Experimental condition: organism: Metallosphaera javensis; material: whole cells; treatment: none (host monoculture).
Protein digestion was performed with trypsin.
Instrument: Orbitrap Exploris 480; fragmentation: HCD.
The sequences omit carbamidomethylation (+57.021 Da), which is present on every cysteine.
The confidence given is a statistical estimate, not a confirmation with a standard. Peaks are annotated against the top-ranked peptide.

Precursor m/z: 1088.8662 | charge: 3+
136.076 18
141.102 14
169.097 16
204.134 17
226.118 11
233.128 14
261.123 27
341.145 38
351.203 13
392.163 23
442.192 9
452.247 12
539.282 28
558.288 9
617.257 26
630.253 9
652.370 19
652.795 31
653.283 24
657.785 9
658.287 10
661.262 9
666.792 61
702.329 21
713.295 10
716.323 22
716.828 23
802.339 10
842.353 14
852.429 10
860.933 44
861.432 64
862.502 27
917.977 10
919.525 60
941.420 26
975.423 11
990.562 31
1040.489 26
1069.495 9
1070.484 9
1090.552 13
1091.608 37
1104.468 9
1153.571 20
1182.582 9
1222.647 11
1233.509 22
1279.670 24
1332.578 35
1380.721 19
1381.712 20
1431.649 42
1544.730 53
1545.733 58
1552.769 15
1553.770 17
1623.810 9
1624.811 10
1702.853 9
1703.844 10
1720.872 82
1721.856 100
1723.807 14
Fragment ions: y2+ 204.134, y3+ 351.203, y4+ 452.247, y5+ 539.282, y6+ 652.370, y8+ 862.502, y9+ 919.525, y10+ 990.562, y11+ 1091.608, y12+ 1222.647, y13+ 1279.670, y14+ 1380.721, y16+ 1552.769, y17+ 1623.810, y18+ 1720.872, y18++ 860.933, b2+ 261.123, b3+ 392.163, b6+ 661.262, b9+ 975.423, b10+ 1104.468, b11+ 1233.509, b11++ 617.257, b12+ 1332.578, b12++ 666.792, b13+ 1431.649, b13++ 716.323, b14+ 1544.730, y18-H2O+ 1702.853, y18-NH3+ 1703.844, b12-H2O++ 657.785, a2+ 233.128, internal PA-CO 141.102, internal PA 169.097, internal PAG 226.118, internal PAGD 341.145, internal PAGDT 442.192, imm Y 136.076, b12-H2O++ M+1 658.287, b13++ M+1 716.828, y18++ M+1 861.432, b14+ M+1 1545.733, y16+ M+1 1553.770, y17+ M+1 1624.811
Top hit: YPMPGDKADEEVVIPAGDTGMTAGPILSTFGK
Probability correct: 0.99
Formula: C144H226N34O48S2
Calculated monoisotopic mass: 3263.5730 Da
Precursor error: +1.1 ppm
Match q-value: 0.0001
Observed mass: 3263.577 Da
Residues the ladder does not order: Y1-P2, P4-D6, K7-D9, G17-D18, P25-I26, G31-K32